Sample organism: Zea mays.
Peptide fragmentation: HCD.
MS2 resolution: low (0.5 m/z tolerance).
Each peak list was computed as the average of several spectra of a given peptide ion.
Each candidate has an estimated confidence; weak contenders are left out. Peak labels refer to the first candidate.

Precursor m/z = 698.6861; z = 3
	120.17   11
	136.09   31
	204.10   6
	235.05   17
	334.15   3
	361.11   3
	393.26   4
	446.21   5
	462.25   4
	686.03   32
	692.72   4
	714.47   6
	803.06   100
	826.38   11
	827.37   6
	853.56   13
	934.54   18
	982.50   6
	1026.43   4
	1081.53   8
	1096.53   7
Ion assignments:
mz,ion
393.26,y6²⁺
686.03,y12²⁺
803.06,y14²⁺
1096.53,y9-NH3
462.25,a5
692.72,parent-H2O³⁺
120.17,Imm-F
136.09,Imm-Y
Assignment: GVAYVSFGTVAC[Carbamidomethyl]PRPDELR
Certainty: 0.60
Competing matches: something else [0.40]